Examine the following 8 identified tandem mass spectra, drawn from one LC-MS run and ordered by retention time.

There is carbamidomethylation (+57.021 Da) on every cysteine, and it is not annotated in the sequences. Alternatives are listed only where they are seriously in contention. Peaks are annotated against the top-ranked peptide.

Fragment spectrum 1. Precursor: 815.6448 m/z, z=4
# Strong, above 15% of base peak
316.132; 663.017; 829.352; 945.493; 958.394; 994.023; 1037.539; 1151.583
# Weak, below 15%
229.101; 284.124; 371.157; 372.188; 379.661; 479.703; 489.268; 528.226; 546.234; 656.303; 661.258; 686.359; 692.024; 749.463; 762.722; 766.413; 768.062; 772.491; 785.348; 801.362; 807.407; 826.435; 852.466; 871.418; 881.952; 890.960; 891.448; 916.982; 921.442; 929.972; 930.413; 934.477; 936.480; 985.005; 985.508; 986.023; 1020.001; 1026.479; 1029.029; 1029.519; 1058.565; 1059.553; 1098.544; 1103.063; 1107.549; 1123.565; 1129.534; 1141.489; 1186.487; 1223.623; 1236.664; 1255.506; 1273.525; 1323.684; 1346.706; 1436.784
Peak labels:
- 749.463: y6+
- 766.413: y14++
- 852.466: y16++
- 916.982: y17++
- 945.493: y18++
- 994.023: y19++
- 663.017: y19+++
- 1037.539: y20++
- 692.024: y20+++
- 1103.063: y21++
- 1151.583: y22++
- 768.062: y22+++
- 958.394: b8+
- 479.703: b8++
- 528.226: b9++
- 1186.487: b10+
- 1273.525: b11+
- 936.480: y18-H2O++
- 985.005: y19-H2O++
- 985.508: y19-NH3++
- 1029.029: y20-NH3++
- 371.157: b6-H2O++
- 1255.506: b11-H2O+
- 930.413: a8+
- 229.101: internal PM
- 284.124: internal DPA
- 316.132: internal PMS
Peptide candidates: {"(carb)-MESRDPAQPMSPGEATQSGARPADRYGLLK": 0.90}
Molecular formula: C135H219N43O47S2
Calculated mass: 3258.5510 Da
Bonds covered: 9 of 29
From protein: Myb-binding protein 1A (MYBBP1A, Q9BQG0)
Species: Homo sapiens
Residues the ladder does not order: M1-Q8, A15-T16, Q17-D24, R25-K30

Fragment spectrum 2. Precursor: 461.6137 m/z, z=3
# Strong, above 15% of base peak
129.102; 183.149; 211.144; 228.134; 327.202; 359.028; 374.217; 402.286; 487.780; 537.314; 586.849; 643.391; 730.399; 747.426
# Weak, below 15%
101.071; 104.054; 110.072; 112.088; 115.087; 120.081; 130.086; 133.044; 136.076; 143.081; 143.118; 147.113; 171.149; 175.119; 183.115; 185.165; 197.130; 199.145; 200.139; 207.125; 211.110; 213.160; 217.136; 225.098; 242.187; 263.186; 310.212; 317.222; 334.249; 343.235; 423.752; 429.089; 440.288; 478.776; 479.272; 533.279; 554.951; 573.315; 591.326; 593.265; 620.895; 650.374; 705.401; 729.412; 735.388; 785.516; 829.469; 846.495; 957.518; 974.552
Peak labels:
- 175.119: y1+
- 650.374: y5+
- 747.426: y6+
- 374.217: y6++
- 846.495: y7+
- 423.752: y7++
- 974.552: y8+
- 487.780: y8++
- 537.314: y9++
- 586.849: y10++
- 643.391: y11++
- 211.144: b2+
- 310.212: b3+
- 729.412: y6-H2O+
- 730.399: y6-NH3+
- 829.469: y7-NH3+
- 957.518: y8-NH3+
- 478.776: y8-H2O++
- 479.272: y8-NH3++
- 183.149: a2+
- 171.149: internal VV-CO
- 185.165: internal LV-CO
- 197.130: internal VP
- 199.145: internal VV
- 200.139: internal VQ-CO
- 213.160: internal LV
- 228.134: internal VQ
- 327.202: internal VVQ
- 440.288: internal LVVQ
- 573.315: internal PTFAR
- 101.071: Q immonium
- 112.088: R-NH3 immonium
- 120.081: F immonium
Peptide candidates: {"PLVVQVPTFARR": 0.99}
Molecular formula: C64H107N19O15
Calculated mass: 1381.8194 Da
Bonds covered: 8 of 11
From protein: E3 SUMO-protein ligase CBX4 (CBX4, O00257)
Species: Homo sapiens
Residues the ladder does not order: T8-R11

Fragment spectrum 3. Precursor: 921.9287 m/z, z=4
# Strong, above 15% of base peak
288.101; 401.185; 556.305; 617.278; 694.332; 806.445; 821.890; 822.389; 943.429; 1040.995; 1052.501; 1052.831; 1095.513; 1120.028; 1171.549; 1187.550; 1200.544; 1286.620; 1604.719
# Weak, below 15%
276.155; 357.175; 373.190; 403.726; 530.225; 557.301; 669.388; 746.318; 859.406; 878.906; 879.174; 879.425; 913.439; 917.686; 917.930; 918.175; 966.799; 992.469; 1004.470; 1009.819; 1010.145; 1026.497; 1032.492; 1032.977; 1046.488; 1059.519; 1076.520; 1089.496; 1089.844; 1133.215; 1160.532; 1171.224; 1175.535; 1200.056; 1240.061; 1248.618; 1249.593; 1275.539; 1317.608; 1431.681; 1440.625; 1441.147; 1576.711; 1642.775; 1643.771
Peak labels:
- 556.305: y4+
- 669.388: y5+
- 806.445: y6+
- 403.726: y6++
- 1248.618: y10+
- 992.469: y16++
- 1040.995: y17++
- 694.332: y17+++
- 1076.520: y18++
- 1120.028: y19++
- 1200.056: y20++
- 1249.593: y21++
- 966.799: y24+++
- 1009.819: y25+++
- 1052.501: y26+++
- 1642.775: y27++
- 1095.513: y27+++
- 821.890: y27++++
- 1133.215: y28+++
- 1171.224: y29+++
- 288.101: b2+
- 401.185: b3+
- 530.225: b4+
- 943.429: b7+
- 1187.550: b9+
- 1286.620: b10+
- 1604.719: b13+
- 1032.492: y8-H2O+
- 373.190: a3+
- 917.686: parent-NH3++++
- 357.175: internal NLE
- 917.930: parent-NH3++++ iso1
- 918.175: parent-NH3++++ iso2
- 1052.831: y26+++ iso1
- 1171.549: y29+++ iso1
Peptide candidates: {"(ac)-MNLEQERPFVCSAPGCSQRFPTEDHLMIHR": 0.99}
Molecular formula: C156H242N48O48S4
Calculated mass: 3683.6854 Da
Bonds covered: 17 of 29
From protein: Cyclic AMP-responsive element-binding protein 5 (CREB5, Q02930)
Species: Homo sapiens
Residues the ladder does not order: P8-F9, G15-F20, P21-D24, M27-R30

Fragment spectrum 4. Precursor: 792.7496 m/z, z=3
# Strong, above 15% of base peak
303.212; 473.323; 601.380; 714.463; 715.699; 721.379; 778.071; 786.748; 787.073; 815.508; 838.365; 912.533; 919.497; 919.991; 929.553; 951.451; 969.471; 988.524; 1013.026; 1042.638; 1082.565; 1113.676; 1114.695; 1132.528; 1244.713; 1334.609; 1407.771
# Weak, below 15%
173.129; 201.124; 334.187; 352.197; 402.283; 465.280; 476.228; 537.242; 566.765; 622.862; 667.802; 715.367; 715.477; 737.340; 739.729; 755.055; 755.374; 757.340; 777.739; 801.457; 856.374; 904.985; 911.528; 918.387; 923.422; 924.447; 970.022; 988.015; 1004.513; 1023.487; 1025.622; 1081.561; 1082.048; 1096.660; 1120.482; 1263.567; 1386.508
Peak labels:
- 303.212: y2+
- 402.283: y3+
- 473.323: y4+
- 601.380: y5+
- 714.463: y6+
- 815.508: y7+
- 929.553: y8+
- 465.280: y8++
- 1042.638: y9+
- 1113.676: y10+
- 1244.713: y11+
- 622.862: y11++
- 1407.771: y12+
- 904.985: y16++
- 1013.026: y18++
- 1081.561: y19++
- 755.055: y20+++
- 352.197: b3+
- 856.374: b8+
- 969.471: b9+
- 1132.528: b10+
- 566.765: b10++
- 1263.567: b11+
- 1334.609: b12+
- 667.802: b12++
- 912.533: y8-NH3+
- 1025.622: y9-NH3+
- 1096.660: y10-NH3+
- 1004.513: y18-NH3++
- 334.187: b3-H2O+
- 838.365: b8-H2O+
- 951.451: b9-H2O+
- 476.228: b9-H2O++
- 786.748: parent-H2O+++
- 787.073: parent-NH3+++
- 173.129: internal SL-CO
- 201.124: internal SL
Peptide candidates: {"LTHSENSSLYMALNTLQAVRK": 0.99}
Molecular formula: C102H170N30O33S
Calculated mass: 2375.2267 Da
Bonds covered: 16 of 20
From protein: Serine protease FAM111A (FAM111A, Q96PZ2)
Species: Homo sapiens
Residues the ladder does not order: S4-E5, N6-S8, R20-K21

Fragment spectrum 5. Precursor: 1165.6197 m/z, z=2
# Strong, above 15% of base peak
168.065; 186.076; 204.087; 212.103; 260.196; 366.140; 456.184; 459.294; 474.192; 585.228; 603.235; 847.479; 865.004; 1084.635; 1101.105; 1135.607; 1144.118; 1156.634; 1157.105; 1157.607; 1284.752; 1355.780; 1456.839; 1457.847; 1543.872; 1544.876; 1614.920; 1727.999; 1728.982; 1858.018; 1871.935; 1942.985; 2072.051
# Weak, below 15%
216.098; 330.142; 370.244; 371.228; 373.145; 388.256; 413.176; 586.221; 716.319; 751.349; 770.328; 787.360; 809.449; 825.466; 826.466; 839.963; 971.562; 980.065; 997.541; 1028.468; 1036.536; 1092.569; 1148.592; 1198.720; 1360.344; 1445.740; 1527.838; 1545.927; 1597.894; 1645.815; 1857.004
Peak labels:
- 260.196: y2+
- 388.256: y3+
- 459.294: y4+
- 971.562: y8+
- 1084.635: y9+
- 1284.752: y11+
- 1355.780: y12+
- 1456.839: y13+
- 1543.872: y14+
- 1614.920: y15+
- 1727.999: y16+
- 373.145: b3+
- 474.192: b4+
- 603.235: b5+
- 716.319: b6+
- 787.360: b7+
- 1871.935: b17+
- 1942.985: b18+
- 1092.569: b20++
- 370.244: y3-H2O+
- 371.228: y3-NH3+
- 1597.894: y15-NH3+
- 456.184: b4-H2O+
- 585.228: b5-H2O+
- 586.221: b5-NH3+
- 770.328: b7-NH3+
- 1028.468: b10-H2O+
- 1156.634: parent-H2O++
- 1157.105: parent-NH3++
- 216.098: internal NT
- 1157.607: parent-NH3++ iso1
- 1457.847: y13+ iso1
- 1544.876: y14+ iso1
Peptide candidates: {"(carb)-SQNTELASTASLLREQVAQLK": 0.99}
Molecular formula: C97H168N30O36
Calculated mass: 2329.2238 Da
Bonds covered: 14 of 20
From protein: Transcription factor JunD (JUND, P17535)
Species: Homo sapiens
Residues the ladder does not order: S1-N3, S11-L12, R14-V17

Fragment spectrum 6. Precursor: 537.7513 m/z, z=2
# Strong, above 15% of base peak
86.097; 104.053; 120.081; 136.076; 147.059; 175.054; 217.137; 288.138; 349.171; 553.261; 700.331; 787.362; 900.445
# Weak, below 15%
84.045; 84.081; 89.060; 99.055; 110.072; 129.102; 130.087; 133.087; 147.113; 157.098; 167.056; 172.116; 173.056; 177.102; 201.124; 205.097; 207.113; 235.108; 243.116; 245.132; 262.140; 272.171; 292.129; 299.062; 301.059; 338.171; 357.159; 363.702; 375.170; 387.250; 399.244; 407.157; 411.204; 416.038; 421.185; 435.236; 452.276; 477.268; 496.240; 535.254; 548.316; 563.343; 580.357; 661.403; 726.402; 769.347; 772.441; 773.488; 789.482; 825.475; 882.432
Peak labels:
- 147.113: y1+
- 262.140: y2+
- 349.171: y3+
- 496.240: y4+
- 553.261: y5+
- 700.331: y6+
- 787.362: y7+
- 900.445: y8+
- 175.054: b1+
- 288.138: b2+
- 375.170: b3+
- 129.102: y1-H2O+
- 130.087: y1-NH3+
- 535.254: y5-H2O+
- 769.347: y7-H2O+
- 882.432: y8-H2O+
- 357.159: b3-H2O+
- 147.059: a1+
- 177.102: internal FG-CO
- 201.124: internal LS
- 205.097: internal FG
- 207.113: internal SF-CO
- 235.108: internal SF
- 292.129: internal SFG
- 407.157: internal GFSD
- 84.081: K-NH3 immonium
- 86.097: L/I immonium
- 104.053: M immonium
- 120.081: F immonium
Peptide candidates: {"(carb)-MLSFGFSDK": 0.99}
Molecular formula: C48H71N11O15S
Calculated mass: 1073.4852 Da
Bonds covered: 8 of 8
From protein: MORC family CW-type zinc finger protein 3 (MORC3, Q14149)
Species: Homo sapiens
Residues the ladder does not order: none

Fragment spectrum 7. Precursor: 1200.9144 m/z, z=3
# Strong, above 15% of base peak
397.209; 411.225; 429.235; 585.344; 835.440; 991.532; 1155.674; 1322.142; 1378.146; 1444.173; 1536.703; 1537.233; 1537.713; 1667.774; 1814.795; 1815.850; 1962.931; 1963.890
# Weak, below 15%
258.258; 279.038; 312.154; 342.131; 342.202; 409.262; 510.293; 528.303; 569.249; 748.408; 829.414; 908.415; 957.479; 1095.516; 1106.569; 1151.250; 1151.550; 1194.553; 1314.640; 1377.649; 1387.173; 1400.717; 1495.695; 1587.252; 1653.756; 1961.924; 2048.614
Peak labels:
- 585.344: y5+
- 748.408: y6+
- 835.440: y7+
- 991.532: y9+
- 1106.569: y10+
- 1495.695: y13+
- 1667.774: y15+
- 1961.924: y17+
- 1151.550: y20++
- 1322.142: y23++
- 1536.703: y26++
- 342.202: b3+
- 429.235: b4+
- 528.303: b5+
- 829.414: b7+
- 957.479: b8+
- 1377.649: y24-NH3++
- 411.225: b4-H2O+
- 510.293: b5-H2O+
- 1194.553: parent-H2O+++
- 342.131: internal PED
- 1378.146: y24-NH3++ iso1
- 1962.931: y17+ iso1
Peptide candidates: {"VELSVWDQPEDLNLFFTATCQDGVSYPGQRK selected as M+1": 0.90}
Molecular formula: C160H239N41O52S
Calculated mass: 3598.7038 Da
Bonds covered: 14 of 30
From protein: Integrin beta-5 (ITGB5, P18084)
Species: Homo sapiens
Residues the ladder does not order: V1-L3, W6-D7, P9-D11, L12-L14, T17-A18, T19-Q21, G23-V24, P27-K31

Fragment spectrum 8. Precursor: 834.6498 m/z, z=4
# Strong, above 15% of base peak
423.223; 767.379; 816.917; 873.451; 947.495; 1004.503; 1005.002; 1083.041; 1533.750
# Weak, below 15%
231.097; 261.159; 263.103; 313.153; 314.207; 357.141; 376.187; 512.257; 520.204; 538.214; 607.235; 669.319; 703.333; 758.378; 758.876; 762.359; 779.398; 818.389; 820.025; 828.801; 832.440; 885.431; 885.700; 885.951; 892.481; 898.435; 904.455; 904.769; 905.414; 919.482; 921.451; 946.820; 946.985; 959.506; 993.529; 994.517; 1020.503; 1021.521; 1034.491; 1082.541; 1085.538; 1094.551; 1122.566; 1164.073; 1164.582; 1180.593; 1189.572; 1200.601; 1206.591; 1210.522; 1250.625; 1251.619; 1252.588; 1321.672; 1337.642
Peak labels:
- 1206.591: y9+
- 1337.642: y10+
- 669.319: y10++
- 1533.750: y12+
- 767.379: y12++
- 816.917: y13++
- 873.451: y14++
- 946.985: y15++
- 1004.503: y16++
- 1082.541: y18++
- 1164.073: y19++
- 538.214: b5+
- 1189.572: y9-NH3+
- 758.876: y12-NH3++
- 357.141: b4-H2O+
- 520.204: b5-H2O+
- 607.235: b6-H2O+
- 1210.522: b12-H2O+
- 231.097: internal ET
- 261.159: internal FL
- 263.103: internal DF
- 313.153: internal PNT
- 376.187: internal DFL
- 947.495: y15++ iso1
- 1005.002: y16++ iso1
- 1083.041: y18++ iso1
- 1164.582: y19++ iso1
Peptide candidates: {"GSETYSPNTAYGVDFLVPVMGYICRICHK selected as M+1": 0.90}
Molecular formula: C148H224N38O44S3
Calculated mass: 3333.5621 Da
Bonds covered: 10 of 28
From protein: Cip1-interacting zinc finger protein (CIZ1, Q9ULV3)
Species: Homo sapiens
Residues the ladder does not order: G1-Y5, S6-A10, G12-V13, P18-V19, G21-K29

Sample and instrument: Sample source (organism): Homo sapiens. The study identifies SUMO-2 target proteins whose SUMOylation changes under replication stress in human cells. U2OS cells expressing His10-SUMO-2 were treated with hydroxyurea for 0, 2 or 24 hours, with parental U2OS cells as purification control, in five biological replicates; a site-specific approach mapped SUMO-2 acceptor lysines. Sample conditions: strain: U2OS; treatment: hydroxyurea; time: 24 h; extract: His10-SUMO-2 conjugate purification (denaturing). Digest: trypsin. Fragmented using HCD.